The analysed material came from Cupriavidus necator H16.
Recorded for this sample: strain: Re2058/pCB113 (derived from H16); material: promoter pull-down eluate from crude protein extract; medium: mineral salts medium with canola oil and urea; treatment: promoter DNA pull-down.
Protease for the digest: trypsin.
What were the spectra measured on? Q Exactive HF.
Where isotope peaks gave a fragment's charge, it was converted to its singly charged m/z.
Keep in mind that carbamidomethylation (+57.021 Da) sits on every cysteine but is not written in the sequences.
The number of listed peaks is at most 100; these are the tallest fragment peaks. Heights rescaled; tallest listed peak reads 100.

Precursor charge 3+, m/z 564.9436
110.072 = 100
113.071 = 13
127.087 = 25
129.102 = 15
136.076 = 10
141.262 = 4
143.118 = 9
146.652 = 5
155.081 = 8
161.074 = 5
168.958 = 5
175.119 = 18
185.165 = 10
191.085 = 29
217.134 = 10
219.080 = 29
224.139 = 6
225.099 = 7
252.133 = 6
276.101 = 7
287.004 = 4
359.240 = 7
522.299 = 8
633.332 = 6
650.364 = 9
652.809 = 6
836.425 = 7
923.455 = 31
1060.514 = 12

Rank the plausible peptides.
#1 M[Oxidation]AGIPFHSADQYLAR: 99%

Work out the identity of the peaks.
110.072 [immonium H]; 923.455 [y(8)]; 191.085 [a(2)]; 219.080 [b(2)]; 175.119 [y(1)]; 1060.514 [y(9)]; 136.076 [immonium Y]; 650.364 [y(5)]; 522.299 [y(4)]; 155.081 [b(2)-CH4SO]; 836.425 [y(7)]; 359.240 [y(3)]; 276.101 [b(3)]; 225.099 [internal HS]; 633.332 [y(5)-NH3]

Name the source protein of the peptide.
DNA mismatch repair protein MutS (mutS, Q0KCC0), residues 79 to 93.